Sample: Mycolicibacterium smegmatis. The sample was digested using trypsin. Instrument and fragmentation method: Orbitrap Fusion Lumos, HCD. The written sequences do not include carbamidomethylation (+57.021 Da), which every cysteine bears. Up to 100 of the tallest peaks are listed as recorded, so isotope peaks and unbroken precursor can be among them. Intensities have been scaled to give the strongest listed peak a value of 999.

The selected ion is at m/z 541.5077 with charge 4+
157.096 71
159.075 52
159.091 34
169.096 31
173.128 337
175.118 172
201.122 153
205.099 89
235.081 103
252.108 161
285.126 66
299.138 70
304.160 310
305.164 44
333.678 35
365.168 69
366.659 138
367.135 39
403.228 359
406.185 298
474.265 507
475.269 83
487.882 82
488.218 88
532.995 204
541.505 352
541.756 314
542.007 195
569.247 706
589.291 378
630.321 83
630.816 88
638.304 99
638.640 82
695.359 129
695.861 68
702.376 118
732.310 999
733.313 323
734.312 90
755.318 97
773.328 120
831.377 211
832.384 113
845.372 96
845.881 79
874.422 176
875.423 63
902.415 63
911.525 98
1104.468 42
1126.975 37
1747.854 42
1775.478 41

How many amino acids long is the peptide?
The peptide has 18 residues.

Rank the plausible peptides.
NHDKDFEQFKGDLDAVER - almost certain, 99%

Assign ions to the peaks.
175.12 y1; 304.16 y2; 403.23 y3; 474.27 y4; 589.29 y5; 702.38 y6; 874.42 y8; 252.11 b2; 367.14 b3; 487.88 b12 3+; 845.37 b14 2+; 630.32 y11-H2O 2+; 630.82 y11-NH3 2+; 235.08 b2-NH3; 541.51 parent 4+; 305.16 y2 13C; 475.27 y4 13C; 488.22 b12 3+ 13C; 541.76 parent 4+ 13C; 542.01 parent 4+ 13C2; 845.88 b14 2+ 13C; 875.42 y8 13C
Likely also present: SLTSEDSAVYYCAR, 3+, precursor 541.24. Ions: 201.12 b2; 406.19 y3; 569.25 y4; 732.31 y5; 831.38 y6; 902.42 y7; 1104.47 y9